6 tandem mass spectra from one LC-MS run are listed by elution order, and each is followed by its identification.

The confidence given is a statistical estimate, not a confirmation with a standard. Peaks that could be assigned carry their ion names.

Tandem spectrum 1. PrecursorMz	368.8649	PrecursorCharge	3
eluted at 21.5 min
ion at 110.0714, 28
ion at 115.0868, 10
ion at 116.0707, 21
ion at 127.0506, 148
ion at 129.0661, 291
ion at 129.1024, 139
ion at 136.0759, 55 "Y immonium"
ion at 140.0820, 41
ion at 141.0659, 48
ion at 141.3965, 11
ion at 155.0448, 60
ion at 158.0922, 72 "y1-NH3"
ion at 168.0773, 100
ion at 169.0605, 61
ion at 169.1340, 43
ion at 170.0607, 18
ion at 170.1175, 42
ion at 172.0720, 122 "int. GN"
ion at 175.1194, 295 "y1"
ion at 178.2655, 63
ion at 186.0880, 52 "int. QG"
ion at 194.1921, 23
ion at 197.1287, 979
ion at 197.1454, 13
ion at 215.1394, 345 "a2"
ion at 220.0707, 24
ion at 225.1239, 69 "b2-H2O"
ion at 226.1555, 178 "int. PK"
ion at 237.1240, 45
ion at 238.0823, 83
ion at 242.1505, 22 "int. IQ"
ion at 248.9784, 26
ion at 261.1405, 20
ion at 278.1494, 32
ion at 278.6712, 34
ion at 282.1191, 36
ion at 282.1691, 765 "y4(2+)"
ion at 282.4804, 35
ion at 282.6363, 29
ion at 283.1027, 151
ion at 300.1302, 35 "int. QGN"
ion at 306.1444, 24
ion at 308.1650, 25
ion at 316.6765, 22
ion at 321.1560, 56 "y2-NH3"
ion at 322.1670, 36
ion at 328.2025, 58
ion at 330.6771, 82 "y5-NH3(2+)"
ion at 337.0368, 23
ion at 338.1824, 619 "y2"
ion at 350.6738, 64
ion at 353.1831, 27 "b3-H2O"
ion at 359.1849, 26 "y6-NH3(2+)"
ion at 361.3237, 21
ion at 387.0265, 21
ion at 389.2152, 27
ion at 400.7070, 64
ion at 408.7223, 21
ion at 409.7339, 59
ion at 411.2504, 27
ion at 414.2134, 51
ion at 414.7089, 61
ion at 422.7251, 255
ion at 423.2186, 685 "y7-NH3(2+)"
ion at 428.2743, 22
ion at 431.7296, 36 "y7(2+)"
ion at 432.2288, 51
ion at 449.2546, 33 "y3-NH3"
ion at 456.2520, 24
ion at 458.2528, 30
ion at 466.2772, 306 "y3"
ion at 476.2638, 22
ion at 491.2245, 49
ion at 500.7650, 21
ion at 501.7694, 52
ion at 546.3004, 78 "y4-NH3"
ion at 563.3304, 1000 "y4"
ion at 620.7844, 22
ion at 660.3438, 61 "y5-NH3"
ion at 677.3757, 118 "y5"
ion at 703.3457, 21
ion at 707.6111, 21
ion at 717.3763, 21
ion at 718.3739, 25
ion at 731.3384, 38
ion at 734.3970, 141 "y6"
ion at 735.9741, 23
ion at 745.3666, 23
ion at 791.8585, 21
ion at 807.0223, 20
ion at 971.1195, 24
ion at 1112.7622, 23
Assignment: EIQGNPKYR
Reliability: 0.99

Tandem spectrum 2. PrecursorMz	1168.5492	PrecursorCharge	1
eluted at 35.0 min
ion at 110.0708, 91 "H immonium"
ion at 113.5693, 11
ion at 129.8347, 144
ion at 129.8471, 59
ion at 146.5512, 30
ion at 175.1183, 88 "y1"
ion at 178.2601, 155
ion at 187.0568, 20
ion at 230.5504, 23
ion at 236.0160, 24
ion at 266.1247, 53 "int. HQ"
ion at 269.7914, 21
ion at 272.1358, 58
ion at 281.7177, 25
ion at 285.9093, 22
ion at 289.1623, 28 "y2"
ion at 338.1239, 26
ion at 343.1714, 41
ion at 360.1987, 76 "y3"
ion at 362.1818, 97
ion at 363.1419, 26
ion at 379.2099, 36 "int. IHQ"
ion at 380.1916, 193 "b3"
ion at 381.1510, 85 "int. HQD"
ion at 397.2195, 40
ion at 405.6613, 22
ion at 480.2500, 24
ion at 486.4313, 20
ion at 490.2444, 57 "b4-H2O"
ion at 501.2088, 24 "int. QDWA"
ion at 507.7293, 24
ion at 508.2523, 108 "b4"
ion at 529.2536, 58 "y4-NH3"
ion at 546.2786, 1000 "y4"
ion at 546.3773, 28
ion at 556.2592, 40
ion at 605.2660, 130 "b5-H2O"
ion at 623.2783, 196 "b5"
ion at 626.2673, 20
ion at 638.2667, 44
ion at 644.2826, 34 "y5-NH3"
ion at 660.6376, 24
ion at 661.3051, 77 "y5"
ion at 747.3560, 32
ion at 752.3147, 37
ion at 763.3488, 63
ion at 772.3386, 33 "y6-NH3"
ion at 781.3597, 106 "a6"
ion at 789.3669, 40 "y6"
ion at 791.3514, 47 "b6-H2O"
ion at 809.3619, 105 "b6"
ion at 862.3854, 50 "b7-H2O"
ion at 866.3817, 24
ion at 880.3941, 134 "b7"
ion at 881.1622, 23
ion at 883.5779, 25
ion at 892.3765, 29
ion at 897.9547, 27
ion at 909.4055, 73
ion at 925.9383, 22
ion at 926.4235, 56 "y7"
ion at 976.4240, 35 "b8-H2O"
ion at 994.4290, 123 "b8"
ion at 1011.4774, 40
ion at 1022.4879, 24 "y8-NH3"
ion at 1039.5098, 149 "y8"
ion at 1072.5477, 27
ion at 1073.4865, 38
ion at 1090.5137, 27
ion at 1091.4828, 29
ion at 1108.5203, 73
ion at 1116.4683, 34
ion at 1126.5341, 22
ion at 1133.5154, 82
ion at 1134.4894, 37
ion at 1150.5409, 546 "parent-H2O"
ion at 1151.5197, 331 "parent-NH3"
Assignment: EIHQDWANR
Reliability: 0.99

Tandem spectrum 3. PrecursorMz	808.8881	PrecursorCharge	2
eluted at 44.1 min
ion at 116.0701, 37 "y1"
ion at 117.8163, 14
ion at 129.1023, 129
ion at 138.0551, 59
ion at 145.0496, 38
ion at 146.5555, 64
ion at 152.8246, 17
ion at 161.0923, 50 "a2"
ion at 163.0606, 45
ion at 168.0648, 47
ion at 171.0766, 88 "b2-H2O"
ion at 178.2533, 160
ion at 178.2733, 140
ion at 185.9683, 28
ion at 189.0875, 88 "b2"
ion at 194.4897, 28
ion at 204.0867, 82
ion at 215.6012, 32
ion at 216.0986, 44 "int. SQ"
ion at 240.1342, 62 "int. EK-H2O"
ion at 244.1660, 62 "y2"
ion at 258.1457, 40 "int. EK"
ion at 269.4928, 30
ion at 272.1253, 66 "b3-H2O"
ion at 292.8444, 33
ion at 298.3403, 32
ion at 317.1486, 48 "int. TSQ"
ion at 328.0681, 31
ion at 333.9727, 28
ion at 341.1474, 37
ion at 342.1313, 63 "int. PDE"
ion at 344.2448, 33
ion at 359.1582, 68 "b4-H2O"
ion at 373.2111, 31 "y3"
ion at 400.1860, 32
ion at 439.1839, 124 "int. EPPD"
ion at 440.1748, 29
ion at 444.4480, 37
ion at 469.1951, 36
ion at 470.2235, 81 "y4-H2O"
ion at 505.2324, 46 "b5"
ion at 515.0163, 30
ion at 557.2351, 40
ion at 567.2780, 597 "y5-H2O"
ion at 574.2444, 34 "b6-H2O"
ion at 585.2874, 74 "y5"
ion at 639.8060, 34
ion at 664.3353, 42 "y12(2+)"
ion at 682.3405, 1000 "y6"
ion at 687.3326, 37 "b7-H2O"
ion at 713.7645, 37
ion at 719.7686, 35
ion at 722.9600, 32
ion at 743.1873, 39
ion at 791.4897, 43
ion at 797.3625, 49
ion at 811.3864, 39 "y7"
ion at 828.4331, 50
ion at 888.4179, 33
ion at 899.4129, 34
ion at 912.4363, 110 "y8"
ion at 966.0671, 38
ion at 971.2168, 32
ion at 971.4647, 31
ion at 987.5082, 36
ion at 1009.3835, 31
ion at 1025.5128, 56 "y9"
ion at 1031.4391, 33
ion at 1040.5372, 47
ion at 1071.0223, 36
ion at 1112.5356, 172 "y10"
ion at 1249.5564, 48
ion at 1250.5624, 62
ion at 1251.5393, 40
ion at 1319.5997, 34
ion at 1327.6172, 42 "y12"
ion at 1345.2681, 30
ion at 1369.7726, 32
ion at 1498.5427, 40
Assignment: TSTSQSLTEPPDEKP
Reliability: 0.99

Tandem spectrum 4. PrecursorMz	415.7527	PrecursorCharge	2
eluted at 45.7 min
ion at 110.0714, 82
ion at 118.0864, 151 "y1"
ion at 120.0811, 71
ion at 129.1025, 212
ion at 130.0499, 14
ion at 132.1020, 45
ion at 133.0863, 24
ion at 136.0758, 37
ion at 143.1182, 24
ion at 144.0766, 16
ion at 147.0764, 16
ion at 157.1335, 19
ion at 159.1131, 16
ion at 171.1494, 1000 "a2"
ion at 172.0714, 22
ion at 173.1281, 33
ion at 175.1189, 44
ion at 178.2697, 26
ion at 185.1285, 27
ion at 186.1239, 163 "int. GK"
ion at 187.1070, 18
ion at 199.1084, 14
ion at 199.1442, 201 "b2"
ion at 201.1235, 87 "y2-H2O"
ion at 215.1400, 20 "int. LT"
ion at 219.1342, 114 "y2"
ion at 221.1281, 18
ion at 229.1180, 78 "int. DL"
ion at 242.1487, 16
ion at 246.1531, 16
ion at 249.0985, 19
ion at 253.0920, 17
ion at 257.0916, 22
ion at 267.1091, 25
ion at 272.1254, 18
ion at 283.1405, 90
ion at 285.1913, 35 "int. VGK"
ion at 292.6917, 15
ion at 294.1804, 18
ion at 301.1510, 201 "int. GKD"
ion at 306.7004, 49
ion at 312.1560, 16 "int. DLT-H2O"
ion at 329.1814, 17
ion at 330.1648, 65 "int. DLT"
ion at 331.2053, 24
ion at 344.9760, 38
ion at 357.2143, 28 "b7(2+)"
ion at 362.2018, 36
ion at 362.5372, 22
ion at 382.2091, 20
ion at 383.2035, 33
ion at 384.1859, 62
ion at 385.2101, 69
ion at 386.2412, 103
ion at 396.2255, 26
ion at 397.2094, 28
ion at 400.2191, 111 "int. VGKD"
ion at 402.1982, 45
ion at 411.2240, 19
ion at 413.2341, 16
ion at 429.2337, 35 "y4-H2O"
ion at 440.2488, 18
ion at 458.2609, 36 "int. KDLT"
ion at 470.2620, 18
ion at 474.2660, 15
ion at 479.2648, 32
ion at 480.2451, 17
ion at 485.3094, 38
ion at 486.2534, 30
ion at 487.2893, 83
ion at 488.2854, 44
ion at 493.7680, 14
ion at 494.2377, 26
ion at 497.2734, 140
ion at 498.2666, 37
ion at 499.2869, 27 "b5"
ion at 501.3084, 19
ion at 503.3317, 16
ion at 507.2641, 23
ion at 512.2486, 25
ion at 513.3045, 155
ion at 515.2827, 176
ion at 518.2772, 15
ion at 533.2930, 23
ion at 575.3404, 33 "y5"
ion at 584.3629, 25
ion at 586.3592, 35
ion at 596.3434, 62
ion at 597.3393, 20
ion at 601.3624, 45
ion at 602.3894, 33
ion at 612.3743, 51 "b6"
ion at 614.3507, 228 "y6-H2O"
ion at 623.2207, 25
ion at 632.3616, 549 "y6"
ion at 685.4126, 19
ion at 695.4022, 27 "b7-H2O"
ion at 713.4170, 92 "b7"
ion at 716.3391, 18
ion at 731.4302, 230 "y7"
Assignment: VVGKDLTV
Reliability: 0.99

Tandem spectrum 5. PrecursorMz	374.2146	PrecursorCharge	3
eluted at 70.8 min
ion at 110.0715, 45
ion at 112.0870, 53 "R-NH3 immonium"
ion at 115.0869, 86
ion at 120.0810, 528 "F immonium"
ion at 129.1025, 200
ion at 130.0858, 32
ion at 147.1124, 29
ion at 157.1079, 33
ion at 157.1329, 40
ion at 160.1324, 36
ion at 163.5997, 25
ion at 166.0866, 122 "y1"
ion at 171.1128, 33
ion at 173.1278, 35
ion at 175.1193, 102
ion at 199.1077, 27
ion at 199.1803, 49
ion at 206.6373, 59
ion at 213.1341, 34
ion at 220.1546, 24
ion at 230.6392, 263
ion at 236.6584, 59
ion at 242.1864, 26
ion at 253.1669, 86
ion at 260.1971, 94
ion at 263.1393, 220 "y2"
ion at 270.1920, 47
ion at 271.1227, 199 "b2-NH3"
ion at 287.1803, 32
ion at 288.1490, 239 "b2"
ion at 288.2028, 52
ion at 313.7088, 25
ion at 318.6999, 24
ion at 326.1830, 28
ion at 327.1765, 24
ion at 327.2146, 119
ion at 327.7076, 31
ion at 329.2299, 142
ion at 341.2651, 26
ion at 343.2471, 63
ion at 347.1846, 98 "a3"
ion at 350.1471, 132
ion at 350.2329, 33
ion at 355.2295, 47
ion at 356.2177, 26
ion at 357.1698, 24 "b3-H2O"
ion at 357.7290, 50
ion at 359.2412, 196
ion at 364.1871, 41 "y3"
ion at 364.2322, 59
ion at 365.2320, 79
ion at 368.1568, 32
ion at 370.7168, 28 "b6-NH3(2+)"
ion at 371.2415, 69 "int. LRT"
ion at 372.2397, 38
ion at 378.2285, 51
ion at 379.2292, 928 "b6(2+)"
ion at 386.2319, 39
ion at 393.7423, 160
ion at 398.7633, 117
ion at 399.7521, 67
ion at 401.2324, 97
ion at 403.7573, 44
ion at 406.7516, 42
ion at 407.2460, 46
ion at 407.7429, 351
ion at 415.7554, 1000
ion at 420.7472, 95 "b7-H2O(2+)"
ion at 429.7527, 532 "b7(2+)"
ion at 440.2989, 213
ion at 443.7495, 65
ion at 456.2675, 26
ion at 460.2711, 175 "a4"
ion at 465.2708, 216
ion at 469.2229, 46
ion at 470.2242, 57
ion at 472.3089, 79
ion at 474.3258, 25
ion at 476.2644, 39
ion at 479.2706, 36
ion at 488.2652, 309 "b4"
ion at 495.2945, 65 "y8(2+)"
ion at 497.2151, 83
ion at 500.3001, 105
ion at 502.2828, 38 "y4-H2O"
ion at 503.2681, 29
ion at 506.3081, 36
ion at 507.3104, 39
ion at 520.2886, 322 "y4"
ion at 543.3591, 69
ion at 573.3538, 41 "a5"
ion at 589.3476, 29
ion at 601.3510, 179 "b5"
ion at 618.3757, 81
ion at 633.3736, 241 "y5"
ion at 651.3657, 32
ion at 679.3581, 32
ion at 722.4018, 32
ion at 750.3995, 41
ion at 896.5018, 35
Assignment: MRSLLRTPF
Reliability: 0.99

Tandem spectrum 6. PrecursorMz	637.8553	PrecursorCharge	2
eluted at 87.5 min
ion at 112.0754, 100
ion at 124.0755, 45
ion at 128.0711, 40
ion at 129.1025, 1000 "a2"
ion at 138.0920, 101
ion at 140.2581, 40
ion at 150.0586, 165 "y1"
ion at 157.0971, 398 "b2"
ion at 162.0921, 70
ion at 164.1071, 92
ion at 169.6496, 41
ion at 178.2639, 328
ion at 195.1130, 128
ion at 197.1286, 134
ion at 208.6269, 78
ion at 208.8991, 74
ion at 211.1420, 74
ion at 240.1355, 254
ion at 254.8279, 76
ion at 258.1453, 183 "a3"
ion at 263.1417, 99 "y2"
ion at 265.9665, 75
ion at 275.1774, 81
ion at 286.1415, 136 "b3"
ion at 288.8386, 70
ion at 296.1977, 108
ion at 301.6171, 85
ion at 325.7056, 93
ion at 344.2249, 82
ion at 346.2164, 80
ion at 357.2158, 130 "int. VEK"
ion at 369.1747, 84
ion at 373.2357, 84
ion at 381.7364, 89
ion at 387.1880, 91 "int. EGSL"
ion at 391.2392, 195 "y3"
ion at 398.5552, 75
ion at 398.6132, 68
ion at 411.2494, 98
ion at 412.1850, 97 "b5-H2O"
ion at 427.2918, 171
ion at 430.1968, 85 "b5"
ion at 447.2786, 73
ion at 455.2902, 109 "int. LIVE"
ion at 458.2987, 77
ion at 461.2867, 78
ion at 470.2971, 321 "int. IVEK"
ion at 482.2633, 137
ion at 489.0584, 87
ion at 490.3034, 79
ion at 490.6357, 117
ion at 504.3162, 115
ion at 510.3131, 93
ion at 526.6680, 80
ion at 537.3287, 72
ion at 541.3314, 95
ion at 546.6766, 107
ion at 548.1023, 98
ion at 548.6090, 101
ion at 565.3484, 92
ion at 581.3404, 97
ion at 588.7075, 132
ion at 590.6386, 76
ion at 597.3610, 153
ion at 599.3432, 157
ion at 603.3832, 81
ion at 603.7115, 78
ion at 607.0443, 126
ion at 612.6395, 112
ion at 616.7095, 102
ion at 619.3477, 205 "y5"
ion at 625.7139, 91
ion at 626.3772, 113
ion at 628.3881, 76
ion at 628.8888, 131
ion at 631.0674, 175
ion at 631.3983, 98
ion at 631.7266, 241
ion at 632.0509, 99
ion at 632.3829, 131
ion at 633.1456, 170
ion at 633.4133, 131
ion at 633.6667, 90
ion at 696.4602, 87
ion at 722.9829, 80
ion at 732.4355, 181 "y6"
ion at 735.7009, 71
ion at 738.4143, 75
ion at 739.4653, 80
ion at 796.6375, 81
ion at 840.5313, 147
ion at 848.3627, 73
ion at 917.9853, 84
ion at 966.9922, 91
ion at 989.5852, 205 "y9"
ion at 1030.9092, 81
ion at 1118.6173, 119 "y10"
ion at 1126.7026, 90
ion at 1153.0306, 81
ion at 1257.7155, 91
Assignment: GVEGSLIVEKIM
Reliability: 0.99

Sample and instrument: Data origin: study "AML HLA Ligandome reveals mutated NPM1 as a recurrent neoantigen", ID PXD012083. Material from Homo sapiens was analysed. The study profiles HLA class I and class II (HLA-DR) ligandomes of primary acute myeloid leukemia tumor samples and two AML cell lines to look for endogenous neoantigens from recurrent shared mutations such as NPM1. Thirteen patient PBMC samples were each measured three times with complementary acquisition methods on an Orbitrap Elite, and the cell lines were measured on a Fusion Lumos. The peptides were analyzed without enzymatic digestion. MS/MS fragmentation: HCD.